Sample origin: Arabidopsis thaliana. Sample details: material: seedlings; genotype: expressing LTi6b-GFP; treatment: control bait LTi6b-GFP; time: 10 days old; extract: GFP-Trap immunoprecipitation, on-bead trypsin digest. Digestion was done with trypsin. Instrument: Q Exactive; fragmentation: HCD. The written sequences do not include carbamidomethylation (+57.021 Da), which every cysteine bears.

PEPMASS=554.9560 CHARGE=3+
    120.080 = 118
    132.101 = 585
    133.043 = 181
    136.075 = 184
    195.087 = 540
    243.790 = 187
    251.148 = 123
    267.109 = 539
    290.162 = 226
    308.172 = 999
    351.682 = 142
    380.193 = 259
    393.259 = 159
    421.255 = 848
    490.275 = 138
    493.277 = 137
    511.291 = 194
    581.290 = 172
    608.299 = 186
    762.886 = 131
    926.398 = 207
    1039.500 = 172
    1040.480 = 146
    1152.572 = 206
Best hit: HGIICTEDLIHEIL
Probability correct: 99%
PTMs: only the fixed ones | Chemical formula: C73H119N19O23S | Calculated mass: 1661.8447 Da | Precursor mass error: +0.9 ppm | Bonds covered: 8 of 13 | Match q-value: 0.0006 | Protein: Large ribosomal subunit protein uL30y (RPL7B, P60040) | Protein positions: 176-189 | Organism: Arabidopsis thaliana | Measured neutral mass: 1661.846 Da | Peptide ends: one end was not made by the enzyme | Residues the ladder does not order: H1-G2, T6-D8, H11-I13
Fragment annotation: 308.172 b3 | 421.255 b4 | 132.101 y1 | 195.087 b2 | 267.109 internal HE | 380.193 internal IHE | 290.162 b3-H2O | 926.398 b8 | 1152.572 b10 | 511.291 y4 | 133.043 imm C(cam) | 1039.500 b9 | 581.290 b5 | 393.259 a4 | 493.277 y4-H2O | 251.148 internal IH